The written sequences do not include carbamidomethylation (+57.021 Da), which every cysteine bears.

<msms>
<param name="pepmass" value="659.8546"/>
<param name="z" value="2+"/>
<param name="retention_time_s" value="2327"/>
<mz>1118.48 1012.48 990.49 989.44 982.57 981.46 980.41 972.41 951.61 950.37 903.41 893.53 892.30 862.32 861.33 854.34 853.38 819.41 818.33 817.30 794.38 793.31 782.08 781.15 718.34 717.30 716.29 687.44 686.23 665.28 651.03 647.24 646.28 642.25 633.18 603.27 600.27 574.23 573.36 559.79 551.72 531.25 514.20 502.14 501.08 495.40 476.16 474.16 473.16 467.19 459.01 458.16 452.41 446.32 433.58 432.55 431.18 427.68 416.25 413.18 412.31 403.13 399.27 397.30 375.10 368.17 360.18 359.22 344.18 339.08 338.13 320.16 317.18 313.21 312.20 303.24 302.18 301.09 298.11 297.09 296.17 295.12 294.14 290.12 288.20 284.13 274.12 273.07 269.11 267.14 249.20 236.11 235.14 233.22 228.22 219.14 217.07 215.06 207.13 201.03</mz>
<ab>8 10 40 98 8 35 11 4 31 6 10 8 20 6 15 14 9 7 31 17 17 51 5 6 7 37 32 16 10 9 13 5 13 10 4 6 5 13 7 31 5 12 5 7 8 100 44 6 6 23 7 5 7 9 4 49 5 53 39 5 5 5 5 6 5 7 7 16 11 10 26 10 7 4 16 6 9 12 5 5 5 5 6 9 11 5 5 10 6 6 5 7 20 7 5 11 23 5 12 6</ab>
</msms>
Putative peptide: ESIPVFDDIRK
Probability correct: 0.99
Chemical formula: C59H95N15O19
Precursor error: +1.3 ppm
Bonds covered: 7 of 10
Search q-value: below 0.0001
From protein: 2-oxoglutaramate amidase (mtnU, O31664)
Species: Bacillus subtilis
Neutral mass: 1317.695 Da
Residues whose order the peaks leave open: E1-S2, I9-K11
Fragment assignments: 495.40 y8++, 989.44 y8, 793.31 y6, 990.49 y8 M+1, 416.25 y3, 217.07 b2, 892.30 y7, 794.38 y6 M+1, 312.20 b3-H2O, 646.28 y5, 651.03 precursor-H2O++, 531.25 y4, 903.41 b8, 647.24 y5 M+1, 514.20 y4-NH3, 972.41 y8-NH3

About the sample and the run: This sample is of Bacillus subtilis subsp. subtilis NCIB 3610 = ATCC 6051 = DSM 10 origin. Proteolysis was carried out with trypsin. Precursor fragmentation: HCD. Low-resolution MS/MS; allow 0.5 m/z on fragment masses.